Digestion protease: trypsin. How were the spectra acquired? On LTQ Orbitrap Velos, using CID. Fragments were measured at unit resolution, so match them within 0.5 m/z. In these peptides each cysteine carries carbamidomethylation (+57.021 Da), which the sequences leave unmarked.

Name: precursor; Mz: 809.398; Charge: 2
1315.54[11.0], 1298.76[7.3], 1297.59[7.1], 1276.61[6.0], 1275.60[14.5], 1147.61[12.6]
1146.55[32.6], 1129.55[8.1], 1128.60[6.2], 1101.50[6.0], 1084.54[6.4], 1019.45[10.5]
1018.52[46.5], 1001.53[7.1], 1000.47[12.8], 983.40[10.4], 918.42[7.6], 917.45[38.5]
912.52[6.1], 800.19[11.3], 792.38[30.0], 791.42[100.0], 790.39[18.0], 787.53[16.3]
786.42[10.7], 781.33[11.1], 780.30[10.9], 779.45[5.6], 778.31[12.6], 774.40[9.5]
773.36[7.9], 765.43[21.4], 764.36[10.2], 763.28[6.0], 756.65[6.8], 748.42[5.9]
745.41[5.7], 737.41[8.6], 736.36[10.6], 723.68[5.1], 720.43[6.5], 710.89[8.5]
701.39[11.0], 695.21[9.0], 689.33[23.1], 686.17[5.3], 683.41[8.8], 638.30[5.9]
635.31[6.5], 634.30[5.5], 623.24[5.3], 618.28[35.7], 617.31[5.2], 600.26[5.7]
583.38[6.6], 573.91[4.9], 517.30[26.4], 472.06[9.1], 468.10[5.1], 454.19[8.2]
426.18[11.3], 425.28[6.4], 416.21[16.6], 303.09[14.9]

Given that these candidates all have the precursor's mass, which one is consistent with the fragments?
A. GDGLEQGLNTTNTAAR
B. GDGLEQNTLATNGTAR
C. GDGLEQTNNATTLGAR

C fits best. b and y ions that find a matching peak: 10 for A, 10 for B and 20 for C.

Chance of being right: 0.99
Labelled peaks: 303.09 = y3; 416.21 = y4; 454.19 = b5-H2O; 472.06 = b5; 517.30 = y5; 573.91 = y11++; 600.26 = b6; 618.28 = y6; 638.30 = y12++; 683.41 = b7-H2O; 689.33 = y7; 701.39 = b7; 781.33 = y15++; 786.42 = y8-NH3; 800.19 = precursor-H2O++; 917.45 = y9; 918.42 = y9 iso1; 983.40 = b10-NH3; 1000.47 = b10 or y10-H2O; 1018.52 = y10; 1019.45 = y10 iso1; 1084.54 = b11-NH3; 1101.50 = b11; 1128.60 = y11-H2O; 1129.55 = y11-NH3; 1146.55 = y11; 1147.61 = y11 iso1; 1275.60 = y12; 1276.61 = y12 iso1; 1297.59 = b13-H2O; 1315.54 = b13